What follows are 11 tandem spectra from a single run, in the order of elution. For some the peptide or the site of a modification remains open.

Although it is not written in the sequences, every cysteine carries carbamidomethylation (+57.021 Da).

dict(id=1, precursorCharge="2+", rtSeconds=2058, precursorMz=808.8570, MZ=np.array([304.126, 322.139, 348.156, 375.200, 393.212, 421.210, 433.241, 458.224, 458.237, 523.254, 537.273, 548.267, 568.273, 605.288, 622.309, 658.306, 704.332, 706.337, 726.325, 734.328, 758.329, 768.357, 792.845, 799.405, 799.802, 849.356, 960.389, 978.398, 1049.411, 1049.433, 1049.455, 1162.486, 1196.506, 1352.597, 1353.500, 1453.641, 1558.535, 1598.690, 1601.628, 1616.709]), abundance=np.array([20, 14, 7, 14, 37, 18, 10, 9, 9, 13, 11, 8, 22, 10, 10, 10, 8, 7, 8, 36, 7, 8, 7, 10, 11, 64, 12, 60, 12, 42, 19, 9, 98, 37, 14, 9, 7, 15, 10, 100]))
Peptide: YTGVFAENAEDSEGK (firm, 99%)
PTMs: none
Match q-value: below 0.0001
Peak identities: 849.356: y8, 978.398: y9, 1049.433: y10, 1196.506: y11, 1352.597: y13, 1453.641: y14, 322.139: b3, 421.210: b4, 568.273: b5, 768.357: b7, 960.389: y9-H2O, 304.126: b3-H2O, 393.212: a4, 1616.709: precursor, 348.156: int FAE, 375.200: int GVFA

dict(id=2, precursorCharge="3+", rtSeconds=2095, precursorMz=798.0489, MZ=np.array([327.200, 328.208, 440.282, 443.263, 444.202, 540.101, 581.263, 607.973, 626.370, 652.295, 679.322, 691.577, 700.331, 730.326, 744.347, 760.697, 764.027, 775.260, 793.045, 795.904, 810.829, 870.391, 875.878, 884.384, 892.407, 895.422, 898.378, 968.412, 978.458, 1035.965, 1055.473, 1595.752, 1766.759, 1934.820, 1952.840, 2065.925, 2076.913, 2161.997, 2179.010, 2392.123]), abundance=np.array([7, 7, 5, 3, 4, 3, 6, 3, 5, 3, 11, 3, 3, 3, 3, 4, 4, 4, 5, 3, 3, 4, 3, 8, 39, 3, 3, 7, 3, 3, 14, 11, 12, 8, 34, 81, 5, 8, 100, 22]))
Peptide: NVIIWGNHSSTQYPDVHHCK (good, 90%)
PTMs: only the fixed ones
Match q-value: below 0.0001
Peak identities: 444.202: y3, 581.263: y4, 892.407: y7, 1055.473: y8, 1766.759: y15, 1952.840: y16, 2065.925: y17, 2179.010: y18, 327.200: b3, 440.282: b4, 626.370: b5, 1934.820: y16-H2O, 968.412: y16-NH3 2+, 2161.997: y18-NH3, 2392.123: precursor

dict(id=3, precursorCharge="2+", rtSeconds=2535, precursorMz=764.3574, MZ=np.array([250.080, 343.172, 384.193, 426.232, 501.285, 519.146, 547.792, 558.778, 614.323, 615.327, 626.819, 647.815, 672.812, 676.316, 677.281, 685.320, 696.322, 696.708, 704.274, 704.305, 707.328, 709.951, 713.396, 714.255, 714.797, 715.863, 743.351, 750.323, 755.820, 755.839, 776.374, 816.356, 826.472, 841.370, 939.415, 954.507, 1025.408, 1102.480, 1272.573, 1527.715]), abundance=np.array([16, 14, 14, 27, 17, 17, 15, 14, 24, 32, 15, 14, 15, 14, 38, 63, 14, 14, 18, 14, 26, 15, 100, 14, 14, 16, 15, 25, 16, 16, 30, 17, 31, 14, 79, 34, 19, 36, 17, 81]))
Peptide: TGPGLYYVDSEGNR (good, 90%)
PTMs: none
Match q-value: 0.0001
Peak identities: 677.281: y6, 939.415: y8, 1102.480: y9, 1272.573: y11, 685.320: y12 2+, 426.232: b5, 676.316: y12-H2O 2+, 755.839: precursor-NH3 2+

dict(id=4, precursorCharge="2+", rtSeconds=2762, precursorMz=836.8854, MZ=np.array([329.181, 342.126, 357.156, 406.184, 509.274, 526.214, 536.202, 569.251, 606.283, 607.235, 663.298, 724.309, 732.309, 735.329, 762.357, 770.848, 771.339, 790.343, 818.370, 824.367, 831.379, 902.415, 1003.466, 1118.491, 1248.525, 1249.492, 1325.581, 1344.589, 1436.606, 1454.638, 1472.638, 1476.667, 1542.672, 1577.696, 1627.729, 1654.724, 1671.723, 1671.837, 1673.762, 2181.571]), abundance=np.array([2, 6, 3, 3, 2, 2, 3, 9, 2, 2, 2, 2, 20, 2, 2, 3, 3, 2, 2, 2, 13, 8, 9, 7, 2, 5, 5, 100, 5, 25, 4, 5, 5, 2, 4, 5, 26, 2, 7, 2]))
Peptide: SLQPEDTAVYYCAR (firm, 99%)
PTMs: only the fixed ones
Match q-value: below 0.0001
Peak identities: 406.184: y3, 569.251: y4, 732.309: y5, 831.379: y6, 902.415: y7, 1003.466: y8, 1118.491: y9, 1344.589: y11, 1472.638: y12, 329.181: b3, 771.339: b7, 1454.638: y12-H2O, 824.367: b8-H2O, 342.126: int PED

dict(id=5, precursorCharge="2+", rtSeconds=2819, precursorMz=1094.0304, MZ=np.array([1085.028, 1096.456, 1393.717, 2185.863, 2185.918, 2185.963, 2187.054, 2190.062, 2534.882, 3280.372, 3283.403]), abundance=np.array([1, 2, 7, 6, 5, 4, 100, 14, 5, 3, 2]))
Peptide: KTTVENSQQAYQEAFDISK (tentative, 60%)
Peak identities: 1085.028: precursor-H2O 2+, 2187.054: precursor

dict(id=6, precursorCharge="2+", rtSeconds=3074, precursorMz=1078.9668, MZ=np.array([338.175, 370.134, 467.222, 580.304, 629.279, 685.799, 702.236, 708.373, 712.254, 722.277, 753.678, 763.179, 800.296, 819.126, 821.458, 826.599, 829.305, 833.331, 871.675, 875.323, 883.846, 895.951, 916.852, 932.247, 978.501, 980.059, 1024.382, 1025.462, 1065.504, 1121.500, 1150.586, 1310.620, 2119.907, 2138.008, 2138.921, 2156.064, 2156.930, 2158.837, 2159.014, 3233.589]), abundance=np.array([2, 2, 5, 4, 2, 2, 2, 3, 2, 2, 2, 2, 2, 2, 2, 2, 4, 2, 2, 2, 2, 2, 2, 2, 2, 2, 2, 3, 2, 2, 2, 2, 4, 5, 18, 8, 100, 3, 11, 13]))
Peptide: EGCGTDNICQSNLQLEYR (good, 90%)
PTMs: only the fixed ones
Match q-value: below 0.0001
Peak identities: 467.222: y3, 580.304: y4, 708.373: y5, 821.458: y6, 1150.586: y9, 1310.620: y10, 829.305: b8-H2O, 2156.930: precursor

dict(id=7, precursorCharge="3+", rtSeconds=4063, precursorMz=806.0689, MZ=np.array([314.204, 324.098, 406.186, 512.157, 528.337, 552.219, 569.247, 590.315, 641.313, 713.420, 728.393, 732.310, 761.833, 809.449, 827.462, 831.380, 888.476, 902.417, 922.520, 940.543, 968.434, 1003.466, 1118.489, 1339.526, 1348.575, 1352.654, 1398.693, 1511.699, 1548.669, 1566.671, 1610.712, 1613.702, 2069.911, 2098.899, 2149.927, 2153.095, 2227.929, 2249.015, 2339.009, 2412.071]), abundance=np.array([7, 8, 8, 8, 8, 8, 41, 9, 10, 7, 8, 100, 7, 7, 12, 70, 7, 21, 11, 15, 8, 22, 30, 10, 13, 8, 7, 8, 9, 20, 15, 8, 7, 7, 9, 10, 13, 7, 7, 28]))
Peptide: IVTLTGQNLQTEDTAVYYCAR (firm, 99%)
PTMs: only the fixed ones
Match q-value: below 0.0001
Peak identities: 406.186: y3, 569.247: y4, 732.310: y5, 831.380: y6, 902.417: y7, 1003.466: y8, 1118.489: y9, 1348.575: y11, 314.204: b3, 528.337: b5, 713.420: b7, 827.462: b8, 940.543: b9, 552.219: y4-NH3, 809.449: b8-H2O, 324.098: int YC

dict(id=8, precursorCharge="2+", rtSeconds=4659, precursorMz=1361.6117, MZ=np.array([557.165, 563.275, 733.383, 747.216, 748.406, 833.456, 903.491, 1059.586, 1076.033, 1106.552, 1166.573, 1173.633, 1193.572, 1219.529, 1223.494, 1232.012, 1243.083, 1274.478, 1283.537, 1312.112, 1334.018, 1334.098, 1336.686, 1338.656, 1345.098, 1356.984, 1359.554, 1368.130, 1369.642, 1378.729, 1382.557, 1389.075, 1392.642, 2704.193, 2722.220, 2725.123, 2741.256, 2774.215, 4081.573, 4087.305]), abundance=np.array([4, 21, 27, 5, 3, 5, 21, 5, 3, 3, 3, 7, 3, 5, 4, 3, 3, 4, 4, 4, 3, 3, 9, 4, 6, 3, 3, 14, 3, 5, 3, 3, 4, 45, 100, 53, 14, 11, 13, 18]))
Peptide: [Gln->pyro-Glu]-QSDTCDGDSGGPLLYNGVAVGITSNGGK (good, 90%)
PTMs: cyclisation to pyroglutamate on the N-terminus
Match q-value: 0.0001
Peak identities: 563.275: y6, 733.383: y8, 903.491: y10, 1059.586: y12, 1173.633: y13, 1336.686: y14, 747.216: b7, 557.165: b5-H2O, 2722.220: precursor

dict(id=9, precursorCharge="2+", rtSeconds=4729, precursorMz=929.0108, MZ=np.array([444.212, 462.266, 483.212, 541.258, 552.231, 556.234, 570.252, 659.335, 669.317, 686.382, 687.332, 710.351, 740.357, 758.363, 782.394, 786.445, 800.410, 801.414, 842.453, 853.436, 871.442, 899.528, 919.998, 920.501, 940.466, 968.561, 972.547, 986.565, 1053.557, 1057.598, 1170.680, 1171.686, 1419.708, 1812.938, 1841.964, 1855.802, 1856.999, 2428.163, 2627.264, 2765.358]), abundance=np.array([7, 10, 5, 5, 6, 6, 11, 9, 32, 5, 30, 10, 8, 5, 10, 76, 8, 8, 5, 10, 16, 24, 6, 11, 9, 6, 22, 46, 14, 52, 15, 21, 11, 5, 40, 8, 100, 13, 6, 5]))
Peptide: LSQDGSVLASLPLNSLSR (good, 90%)
PTMs: none
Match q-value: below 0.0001
Peak identities: 462.266: y4, 786.445: y7, 899.528: y8, 986.565: y9, 1057.598: y10, 1170.680: y11, 444.212: b4, 687.332: b7, 800.410: b8, 871.442: b9, 968.561: y9-H2O, 483.212: b5-H2O, 570.252: b6-H2O, 669.317: b7-H2O, 782.394: b8-H2O, 853.436: b9-H2O, 940.466: b10-H2O, 1053.557: b11-H2O, 659.335: a7, 919.998: precursor-H2O 2+, 920.501: precursor-NH3 2+, 1856.999: precursor

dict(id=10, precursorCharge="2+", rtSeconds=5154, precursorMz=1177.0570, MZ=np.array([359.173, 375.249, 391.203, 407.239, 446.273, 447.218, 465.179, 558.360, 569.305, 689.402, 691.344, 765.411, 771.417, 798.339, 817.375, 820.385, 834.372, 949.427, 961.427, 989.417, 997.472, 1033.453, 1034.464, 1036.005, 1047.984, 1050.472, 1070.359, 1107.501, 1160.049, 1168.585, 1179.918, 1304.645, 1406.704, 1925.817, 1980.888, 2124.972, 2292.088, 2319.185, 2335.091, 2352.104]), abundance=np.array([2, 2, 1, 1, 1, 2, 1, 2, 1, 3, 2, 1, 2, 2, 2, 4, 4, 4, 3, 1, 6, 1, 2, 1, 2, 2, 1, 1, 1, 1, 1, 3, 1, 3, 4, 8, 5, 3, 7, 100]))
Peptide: FIIEGMEETGSNGLDAMIVAQK (tentative, 45%); or FLIEGMEETGSNGLDAMIVAQK (tentative, 45%)
Peak identities, assuming the first: 558.360: y5, 689.402: y6, 691.344: b6, 820.385: b7, 949.427: b8, 1050.472: b9, 1107.501: b10

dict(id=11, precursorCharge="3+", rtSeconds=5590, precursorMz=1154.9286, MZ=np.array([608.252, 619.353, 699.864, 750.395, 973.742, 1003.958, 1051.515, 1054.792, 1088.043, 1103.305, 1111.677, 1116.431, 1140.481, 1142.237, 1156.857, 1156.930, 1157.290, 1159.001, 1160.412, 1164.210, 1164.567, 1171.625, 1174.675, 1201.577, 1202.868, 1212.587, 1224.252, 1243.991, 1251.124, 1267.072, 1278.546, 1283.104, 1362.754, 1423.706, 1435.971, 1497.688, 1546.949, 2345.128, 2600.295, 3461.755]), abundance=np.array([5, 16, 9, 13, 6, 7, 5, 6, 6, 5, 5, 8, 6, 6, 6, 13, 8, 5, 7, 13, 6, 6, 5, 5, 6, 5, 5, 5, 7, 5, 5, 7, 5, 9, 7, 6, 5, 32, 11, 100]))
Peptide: VAVSEVAHHASLDVDEAGATAAAATGVVLMPLSFR (tentative, 60%)
Peak identities: 619.353: y5, 750.395: y6, 1051.515: b22 2+, 2345.128: b25, 1201.577: b26 2+, 1251.124: b27 2+, 2600.295: b28

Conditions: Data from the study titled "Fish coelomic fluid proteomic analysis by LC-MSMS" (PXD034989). The study characterises the proteome of rainbow trout coelomic fluid and looks for proteins that explain why salmonid eggs stay viable after ovulation. Coelomic fluid from three salmonid species was compared with ovarian fluid from non-salmonid fishes. Rainbow trout coelomic fluid was also fractionated by gel filtration and anion exchange, and the fractions that preserved egg viability were analysed. Protease used: trypsin. Data acquired on timsTOF Pro.